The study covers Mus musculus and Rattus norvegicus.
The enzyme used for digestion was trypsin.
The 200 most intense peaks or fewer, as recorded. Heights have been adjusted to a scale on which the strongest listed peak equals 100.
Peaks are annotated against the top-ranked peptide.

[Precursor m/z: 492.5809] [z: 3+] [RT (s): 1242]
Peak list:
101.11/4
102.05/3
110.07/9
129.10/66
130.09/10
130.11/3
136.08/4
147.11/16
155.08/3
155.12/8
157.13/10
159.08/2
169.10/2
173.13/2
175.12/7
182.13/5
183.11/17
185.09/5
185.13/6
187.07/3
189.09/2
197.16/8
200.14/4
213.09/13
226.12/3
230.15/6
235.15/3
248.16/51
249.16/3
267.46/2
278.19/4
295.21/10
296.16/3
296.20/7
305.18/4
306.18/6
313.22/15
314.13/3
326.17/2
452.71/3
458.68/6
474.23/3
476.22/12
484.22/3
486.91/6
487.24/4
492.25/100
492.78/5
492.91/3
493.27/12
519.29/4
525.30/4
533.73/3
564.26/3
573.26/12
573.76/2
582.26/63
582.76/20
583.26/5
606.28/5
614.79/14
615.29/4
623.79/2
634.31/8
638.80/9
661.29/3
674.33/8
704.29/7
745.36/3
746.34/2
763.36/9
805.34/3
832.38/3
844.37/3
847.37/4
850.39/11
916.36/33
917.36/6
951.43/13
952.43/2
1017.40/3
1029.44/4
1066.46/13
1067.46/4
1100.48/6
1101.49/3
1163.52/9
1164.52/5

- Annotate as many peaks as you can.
  147.11 (y1 +K), 248.16 (y2 +T), 519.29 (y4 +RD), 634.31 (y5 +D), 763.36 (y6 +E), 850.39 (y7 +S), 951.43 (y8 +T), 476.22 (y8^2+), 1066.46 (y9 +D), 533.73 (y9^2+), 1163.52 (y10 +P), 582.26 (y10^2+), 638.80 (y11^2+ +L), 674.33 (y12^2+ +A), 200.14 (b2 +KA), 313.22 (b3 +L), 525.30 (b5 +PD), 614.79 (b11^2+), 129.10 (y1-18), 130.09 (y1-17), 230.15 (y2-18), 746.34 (y6-17), 832.38 (y7-18), 573.26 (y10-18^2+), 182.13 (b2-18), 183.11 (b2-17), 295.21 (b3-18), 296.20 (b3-17), 606.28 (b11-17^2+), 101.11 (a1), 486.91 (precursor-17^3+), 157.13 (AL-28 internal), 185.09 (PD-28 internal), 185.13 (AL internal), 189.09 (TS internal), 213.09 (PD internal), 314.13 (PDT internal), 326.17 (LPD internal), 102.05 (E immonium), 130.11 (y1-18 isotope), 249.16 (y2 isotope), 487.24 (precursor-17^3+ isotope), 573.76 (y10-18^2+ isotope), 582.76 (y10^2+ isotope), 583.26 (y10^2+ 2nd isotope), 615.29 (b11^2+ isotope), 952.43 (y8 isotope), 1067.46 (y9 isotope), 1164.52 (y10 isotope)

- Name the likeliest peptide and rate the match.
  1) KALPDTSEDRDTK (secure)

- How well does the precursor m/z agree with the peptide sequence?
  theoretical_mz=492.5827; error=-3.7 ppm.

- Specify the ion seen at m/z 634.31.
  m/z 634.31: y5, the last 5 residues (DRDTK), charge 1+.